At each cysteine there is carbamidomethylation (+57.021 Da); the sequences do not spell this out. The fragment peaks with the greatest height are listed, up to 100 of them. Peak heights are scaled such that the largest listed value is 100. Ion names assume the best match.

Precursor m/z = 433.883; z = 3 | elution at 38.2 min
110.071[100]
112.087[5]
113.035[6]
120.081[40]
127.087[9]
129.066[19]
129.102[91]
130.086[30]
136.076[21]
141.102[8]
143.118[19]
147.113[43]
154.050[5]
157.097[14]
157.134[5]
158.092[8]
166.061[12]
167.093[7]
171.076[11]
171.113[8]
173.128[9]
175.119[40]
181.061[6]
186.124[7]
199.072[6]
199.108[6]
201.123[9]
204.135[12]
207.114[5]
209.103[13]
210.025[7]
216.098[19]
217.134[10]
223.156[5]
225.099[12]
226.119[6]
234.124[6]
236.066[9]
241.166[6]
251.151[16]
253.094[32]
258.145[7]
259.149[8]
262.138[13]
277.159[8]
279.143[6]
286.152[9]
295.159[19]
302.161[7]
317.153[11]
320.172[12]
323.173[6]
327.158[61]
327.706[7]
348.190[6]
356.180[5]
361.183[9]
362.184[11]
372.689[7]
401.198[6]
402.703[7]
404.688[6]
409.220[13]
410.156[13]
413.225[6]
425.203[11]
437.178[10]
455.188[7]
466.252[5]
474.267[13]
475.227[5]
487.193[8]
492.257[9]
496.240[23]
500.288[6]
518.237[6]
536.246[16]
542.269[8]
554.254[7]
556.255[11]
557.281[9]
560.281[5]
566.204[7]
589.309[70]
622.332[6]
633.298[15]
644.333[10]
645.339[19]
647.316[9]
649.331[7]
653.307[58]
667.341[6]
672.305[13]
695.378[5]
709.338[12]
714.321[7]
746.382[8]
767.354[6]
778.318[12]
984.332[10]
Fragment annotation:
147.11 y1
262.14 y2
425.20 y3
496.24 y4
633.30 y5
317.15 y5^2
746.38 y6
253.09 b2
455.19 b4
554.25 b5
667.34 b6
402.70 b7^2
129.10 y1-H2O
130.09 y1-NH3
437.18 b4-H2O
536.25 b5-H2O
649.33 b6-H2O
225.10 a2
487.19 int(HAYD)
110.07 imm(H)
136.08 imm(Y)
Best hit: DHTTVLHAYDK (confidence 60%); DHTTVIHAYDK (confidence 35%)
These differ only by I and L, which have the same mass.
Observed mass: 1298.627 Da

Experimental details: The proteins underwent trypsin digestion. Instrument and fragmentation method: Orbitrap Exploris 480, HCD.